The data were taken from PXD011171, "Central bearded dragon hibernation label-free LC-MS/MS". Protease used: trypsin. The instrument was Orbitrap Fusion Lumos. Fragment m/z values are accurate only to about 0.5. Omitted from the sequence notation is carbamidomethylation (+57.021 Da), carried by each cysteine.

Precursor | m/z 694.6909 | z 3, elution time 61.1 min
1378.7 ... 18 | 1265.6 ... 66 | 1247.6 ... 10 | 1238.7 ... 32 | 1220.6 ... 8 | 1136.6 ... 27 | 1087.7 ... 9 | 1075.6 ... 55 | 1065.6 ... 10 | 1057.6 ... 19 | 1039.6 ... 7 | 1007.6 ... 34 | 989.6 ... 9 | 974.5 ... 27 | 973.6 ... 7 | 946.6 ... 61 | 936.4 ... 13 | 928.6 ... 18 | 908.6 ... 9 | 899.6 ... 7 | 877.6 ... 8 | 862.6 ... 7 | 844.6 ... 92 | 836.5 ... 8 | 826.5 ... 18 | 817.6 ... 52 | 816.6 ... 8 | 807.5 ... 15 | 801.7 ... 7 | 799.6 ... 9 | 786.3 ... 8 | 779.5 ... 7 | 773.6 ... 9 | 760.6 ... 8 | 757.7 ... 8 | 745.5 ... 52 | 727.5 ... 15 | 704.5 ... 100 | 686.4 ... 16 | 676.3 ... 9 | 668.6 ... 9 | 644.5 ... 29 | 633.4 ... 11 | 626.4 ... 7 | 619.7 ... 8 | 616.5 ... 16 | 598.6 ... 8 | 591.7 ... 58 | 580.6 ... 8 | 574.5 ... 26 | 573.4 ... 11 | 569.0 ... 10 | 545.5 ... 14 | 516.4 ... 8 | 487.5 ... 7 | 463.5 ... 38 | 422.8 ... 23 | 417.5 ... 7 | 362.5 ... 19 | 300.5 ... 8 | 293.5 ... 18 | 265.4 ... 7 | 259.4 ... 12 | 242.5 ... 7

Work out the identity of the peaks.
362.5 [y_3], 422.8 [b_8^2], 463.5 [y_4], 487.5 [b_5], 569.0 [b_10^2], 573.4 [y_5-H2O], 574.5 [y_5-NH3], 591.7 [y_5], 598.6 [b_6-H2O], 616.5 [b_6], 633.4 [b_11^2], 686.4 [y_6-H2O], 704.5 [y_6], 727.5 [b_7-H2O], 745.5 [b_7], 799.6 [y_7-H2O], 801.7 [b_14-H2O^2], 816.6 [a_8], 817.6 [y_7], 826.5 [b_8-H2O], 844.6 [b_8], 877.6 [y_15^2], 928.6 [y_8-H2O], 946.6 [y_8], 1007.6 [b_9], 1075.6 [y_9], 1136.6 [b_10], 1238.7 [y_10], 1247.6 [b_11-H2O], 1265.6 [b_11], 1378.7 [b_12]

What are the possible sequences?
{"SLKSAEEVYEEILQTSQK": "99%"}

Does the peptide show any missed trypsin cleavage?
1, namely after K3.